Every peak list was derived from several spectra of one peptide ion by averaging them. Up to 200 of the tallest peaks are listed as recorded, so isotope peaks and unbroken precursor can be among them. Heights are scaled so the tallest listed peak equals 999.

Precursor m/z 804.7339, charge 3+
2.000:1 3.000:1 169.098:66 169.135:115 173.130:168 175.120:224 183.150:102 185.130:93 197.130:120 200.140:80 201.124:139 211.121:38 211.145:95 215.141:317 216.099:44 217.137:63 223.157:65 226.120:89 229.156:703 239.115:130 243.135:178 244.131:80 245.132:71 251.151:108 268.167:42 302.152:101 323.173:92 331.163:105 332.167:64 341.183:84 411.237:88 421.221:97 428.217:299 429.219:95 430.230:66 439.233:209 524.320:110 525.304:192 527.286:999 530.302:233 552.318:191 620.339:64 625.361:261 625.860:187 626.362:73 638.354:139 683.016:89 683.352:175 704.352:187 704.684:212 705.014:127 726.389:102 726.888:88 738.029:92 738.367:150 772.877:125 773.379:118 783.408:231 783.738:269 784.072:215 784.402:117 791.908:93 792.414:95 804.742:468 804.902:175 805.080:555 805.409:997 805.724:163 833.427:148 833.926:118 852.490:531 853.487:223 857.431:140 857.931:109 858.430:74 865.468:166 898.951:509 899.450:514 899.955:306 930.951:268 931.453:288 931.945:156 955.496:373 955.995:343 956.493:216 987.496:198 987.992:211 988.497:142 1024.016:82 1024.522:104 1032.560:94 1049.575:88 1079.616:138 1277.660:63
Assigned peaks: 175.120 y1; 525.304 y8++; 625.361 y10++; 726.389 y12++; 791.908 y13++; 857.431 y14++; 930.951 y15++; 987.496 y16++; 704.352 y17+++; 738.029 y18+++; 201.124 b2; 439.233 b4; 552.318 b5; 1032.560 y8-NH3; 783.408 y13-NH3++; 898.951 y15-CH4SO++; 955.496 y16-CH4SO++; 421.221 b4-H2O; 173.130 a2; 411.237 a4; 524.320 a5; 804.742 parent+++; 625.860 y10++ M+1; 626.362 y10++ M+2; 704.684 y17+++ M+1; 705.014 y17+++ M+2; 726.888 y12++ M+1; 738.367 y18+++ M+1; 792.414 y13++ M+1; 805.080 parent+++ M+1; 805.409 parent+++ M+2; 857.931 y14++ M+1; 858.430 y14++ M+2; 899.450 y15-CH4SO++ M+1; 899.955 y15-CH4SO++ M+2; 931.453 y15++ M+1; 931.945 y15++ M+2; 955.995 y16-CH4SO++ M+1; 956.493 y16-CH4SO++ M+2; 987.992 y16++ M+1; 988.497 y16++ M+2
ID: SLTHLM(ox)MMSDVTPIYFRPTR
Probability correct: 60%
Other contenders: SLTHLMM(ox)MSDVTPIYFRPTR (confidence 25%); another sequence or form (confidence 15%)

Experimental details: Taxonomy: Escherichia coli. Frag. method: HCD.